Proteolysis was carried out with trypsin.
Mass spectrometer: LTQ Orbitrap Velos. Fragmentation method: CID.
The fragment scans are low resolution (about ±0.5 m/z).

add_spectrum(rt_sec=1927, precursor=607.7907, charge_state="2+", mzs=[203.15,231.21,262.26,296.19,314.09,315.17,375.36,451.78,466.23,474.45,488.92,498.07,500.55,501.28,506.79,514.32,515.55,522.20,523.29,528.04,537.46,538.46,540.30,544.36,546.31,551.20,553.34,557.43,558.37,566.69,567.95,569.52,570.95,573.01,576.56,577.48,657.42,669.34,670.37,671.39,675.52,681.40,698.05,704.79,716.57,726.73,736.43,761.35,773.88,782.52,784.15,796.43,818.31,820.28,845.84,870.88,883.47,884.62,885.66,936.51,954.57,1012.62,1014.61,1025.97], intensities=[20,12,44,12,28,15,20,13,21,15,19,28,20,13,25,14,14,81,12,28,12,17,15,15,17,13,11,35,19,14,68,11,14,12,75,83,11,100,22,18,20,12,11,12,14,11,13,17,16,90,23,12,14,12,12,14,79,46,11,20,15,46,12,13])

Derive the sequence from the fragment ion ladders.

The precursor, m/z 607.7907 with charge state 2+, has neutral mass 1213.567 Da.

y-ion series, C-terminus onward, starting at 19.018 (water plus a proton):
y2 262.26: +243.24 = tentatively D + K/Q, or E + N, or G + W, or R + S, order unknown
y3 375.36: +113.10 = L/I
y4 522.20: +146.84 = perhaps F, or M(+15.99)
y5 669.34: +147.14 = perhaps F, or M(+15.99)
y6 782.52: +113.18 = L/I
y7 883.47: +100.95 = T
y8 1012.62: +129.15 = E
Remainder from the last y ion to MH+: 201.95 = tentatively A + M, or D + S, or T + T, order unknown

In the b series, reading runs from the N-terminus and begins at a proton (1.007):
b2 203.15: +202.14 = tentatively A + M, or D + S, or T + T, order unknown
b 546.31: +343.16 = an unresolved gap

These singly charged ions give only part of the sequence: (202.14 Da)ETL(147.14 Da)(146.84 Da)L(243.24 Da). Mass does not tell L from I, so L stands for either.

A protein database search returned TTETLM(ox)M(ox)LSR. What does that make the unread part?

202.14 Da is TT, whose residues add up to 202.095.
147.14 Da is M(ox), whose residues add up to 147.035.
146.84 Da is M(ox), whose residues add up to 147.035.
243.24 Da is SR, whose residues add up to 243.133.
Its calculated mass is 1213.568 Da, and the precursor gives 1213.567.

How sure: confident, 99%
Fragment ions:
| m/z | ion |
|---|---|
| 669.34 | y5 |
| 782.52 | y6 |
| 522.20 | y4 |
| 883.47 | y7 |
| 884.62 | y7 M+1 |
| 1012.62 | y8 |
| 262.26 | y2 |
| 557.43 | y9++ |
| 506.79 | y8++ |
| 670.37 | y5 M+1 |
| 203.15 | b2 |
| 375.36 | y3 |
| 546.31 | b5 |
| 523.29 | y4 M+1 |